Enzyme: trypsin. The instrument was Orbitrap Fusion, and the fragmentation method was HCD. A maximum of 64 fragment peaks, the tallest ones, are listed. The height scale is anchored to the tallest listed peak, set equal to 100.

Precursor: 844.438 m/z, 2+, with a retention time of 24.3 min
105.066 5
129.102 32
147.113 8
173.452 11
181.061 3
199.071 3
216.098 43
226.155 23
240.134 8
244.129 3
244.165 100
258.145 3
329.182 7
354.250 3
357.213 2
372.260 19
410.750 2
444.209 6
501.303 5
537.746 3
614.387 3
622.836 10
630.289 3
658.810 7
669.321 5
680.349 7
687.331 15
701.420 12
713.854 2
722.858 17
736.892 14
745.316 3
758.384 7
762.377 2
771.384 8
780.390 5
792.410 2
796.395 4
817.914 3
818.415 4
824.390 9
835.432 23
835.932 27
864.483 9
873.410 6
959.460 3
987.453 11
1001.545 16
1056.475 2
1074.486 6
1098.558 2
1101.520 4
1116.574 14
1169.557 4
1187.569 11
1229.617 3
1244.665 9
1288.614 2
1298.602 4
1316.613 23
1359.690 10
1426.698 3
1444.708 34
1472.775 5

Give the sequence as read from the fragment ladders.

The neutral mass is 1686.861 Da for the 2+ precursor at m/z 844.438.

In the y series, reading runs from the C-terminus and begins at water plus a proton (19.018):
y1 147.113: +128.095 = K
y2 244.165: +97.052 = P
y3 372.260: +128.095 = K
y4 501.303: +129.043 = E
y5 614.387: +113.084 = L/I
y6 701.420: +87.033 = S
y7 864.483: +163.063 = Y
y8 1001.545: +137.062 = H
y9 1116.574: +115.029 = D
y10 1244.665: +128.091 = K
y11 1359.690: +115.025 = D
y12 1472.775: +113.085 = L/I
Remainder from the last y ion to MH+: 215.09 = a mass that would fit N + T, or Q + S

b ions: N-terminus first, starting mass one proton (1.007):
b2 216.098: +215.091 = a mass that would fit N + T, or Q + S
b3 329.182: +113.084 = L/I
b4 444.209: +115.027 = D
b6 687.331: +243.122 = a mass that would fit D + K, or R + S
b7 824.390: +137.059 = H
b8 987.453: +163.063 = Y
b9 1074.486: +87.033 = S
b10 1187.569: +113.083 = L/I
b11 1316.613: +129.044 = E
b12 1444.708: +128.095 = K
Difference between MH+ less water and the last b ion: 225.15 = a mass that would fit K + P

Partial sequence: {215.091}LDKDHYSLEKPK. Each L may be isoleucine.

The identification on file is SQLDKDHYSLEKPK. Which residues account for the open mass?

215.091 = SQ (calculated 215.091)
Whole peptide: calculated 1686.858 Da, measured 1686.861.

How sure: 99%
Identified fragments:
147.11	y1
244.17	y2
372.26	y3
501.30	y4
614.39	y5
701.42	y6
864.48	y7
1001.55	y8
1116.57	y9
1244.67	y10
622.84	y10^2
1359.69	y11
680.35	y11^2
1472.78	y12
736.89	y12^2
216.10	b2
329.18	b3
444.21	b4
687.33	b6
824.39	b7
987.45	b8
1074.49	b9
537.75	b9^2
1187.57	b10
1316.61	b11
658.81	b11^2
1444.71	b12
722.86	b12^2
771.38	b13^2
129.10	y1-H2O
226.16	y2-H2O
354.25	y3-H2O
1098.56	y9-H2O
792.41	y13-NH3^2
199.07	b2-NH3
669.32	b6-H2O
1056.48	b9-H2O
1169.56	b10-H2O
1298.60	b11-H2O
1426.70	b12-H2O
713.85	b12-H2O^2
762.38	b13-H2O^2
796.40	a7
959.46	a8
1288.61	a11
835.43	precursor-H2O^2
240.13	int EK-H2O
244.13	int DK
258.15	int EK
357.21	int LDK
835.93	precursor-H2O^2+i